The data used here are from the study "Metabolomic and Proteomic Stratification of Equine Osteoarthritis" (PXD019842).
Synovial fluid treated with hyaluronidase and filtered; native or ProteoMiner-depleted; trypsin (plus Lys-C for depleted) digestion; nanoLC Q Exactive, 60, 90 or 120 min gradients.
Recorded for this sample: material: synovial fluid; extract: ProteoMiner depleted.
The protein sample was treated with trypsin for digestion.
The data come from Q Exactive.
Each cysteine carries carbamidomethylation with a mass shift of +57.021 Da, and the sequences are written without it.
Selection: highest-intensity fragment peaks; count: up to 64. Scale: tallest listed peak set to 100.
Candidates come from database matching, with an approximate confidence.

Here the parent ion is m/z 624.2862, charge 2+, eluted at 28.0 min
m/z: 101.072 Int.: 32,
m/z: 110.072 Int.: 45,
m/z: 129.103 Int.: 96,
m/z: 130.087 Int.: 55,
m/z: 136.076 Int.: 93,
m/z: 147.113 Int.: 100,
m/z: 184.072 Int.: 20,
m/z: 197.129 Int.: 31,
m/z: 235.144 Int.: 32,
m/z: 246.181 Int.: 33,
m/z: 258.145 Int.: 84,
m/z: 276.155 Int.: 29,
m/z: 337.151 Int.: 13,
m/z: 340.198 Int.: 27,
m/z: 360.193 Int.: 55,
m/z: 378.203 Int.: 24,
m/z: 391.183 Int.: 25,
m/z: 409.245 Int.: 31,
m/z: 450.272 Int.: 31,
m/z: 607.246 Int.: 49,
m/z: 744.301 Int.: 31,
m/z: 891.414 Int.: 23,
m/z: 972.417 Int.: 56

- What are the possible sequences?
  KYCYELDEK
Reliability: high

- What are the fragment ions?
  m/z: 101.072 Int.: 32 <none>,
m/z: 110.072 Int.: 45 <none>,
m/z: 129.103 Int.: 96 <y1-H2O>,
m/z: 130.087 Int.: 55 <y1-NH3>,
m/z: 136.076 Int.: 93 <Imm-Y>,
m/z: 147.113 Int.: 100 <y1>,
m/z: 184.072 Int.: 20 <none>,
m/z: 197.129 Int.: 31 <none>,
m/z: 235.144 Int.: 32 <none>,
m/z: 246.181 Int.: 33 <none>,
m/z: 258.145 Int.: 84 <y2-H2O>,
m/z: 276.155 Int.: 29 <y2>,
m/z: 337.151 Int.: 13 <none>,
m/z: 340.198 Int.: 27 <none>,
m/z: 360.193 Int.: 55 <none>,
m/z: 378.203 Int.: 24 <none>,
m/z: 391.183 Int.: 25 <y3>,
m/z: 409.245 Int.: 31 <none>,
m/z: 450.272 Int.: 31 <none>,
m/z: 607.246 Int.: 49 <none>,
m/z: 744.301 Int.: 31 <b5>,
m/z: 891.414 Int.: 23 <none>,
m/z: 972.417 Int.: 56 <b7>

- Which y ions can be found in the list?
  y1, y2 and y3.

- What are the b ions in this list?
  b5 and b7.

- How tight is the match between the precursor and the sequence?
  The mass error is +3.1 ppm, as the calculated m/z is 624.2843.

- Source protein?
  Vitronectin (VTN, F6V881), residues 182 to 190.